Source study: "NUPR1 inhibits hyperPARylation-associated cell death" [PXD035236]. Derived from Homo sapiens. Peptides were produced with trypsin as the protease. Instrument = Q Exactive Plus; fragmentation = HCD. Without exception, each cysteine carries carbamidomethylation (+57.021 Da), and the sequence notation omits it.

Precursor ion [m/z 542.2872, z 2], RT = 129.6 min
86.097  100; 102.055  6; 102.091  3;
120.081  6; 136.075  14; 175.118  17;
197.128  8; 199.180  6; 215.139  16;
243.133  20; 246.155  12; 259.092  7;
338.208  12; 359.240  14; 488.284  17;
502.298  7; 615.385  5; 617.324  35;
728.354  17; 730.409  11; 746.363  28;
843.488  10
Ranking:
#1 [Gln->pyro-Glu]-QLLEEELAR (almost certain)
Mods: cyclisation to pyroglutamate on the N-terminus | Molecular formula: C47H78N12O17 | Monoisotopic mass: 1082.5608 Da | Explained intensity: 83% | Source protein: Plectin (PLEC, Q15149) | Location: 1867-1875 | Species: Homo sapiens | Stretches of unproven order: Q1-L3
Peak identities: y1 175.118, y2 246.155, y3 359.240, y4 488.284, y5 617.324, y6 746.363, b3 338.208, y6-H2O 728.354, a2 197.128, int(LE-CO) 215.139, int(LE) 243.133, int(EE) 259.092, Imm-L/I 86.097, Imm-E 102.055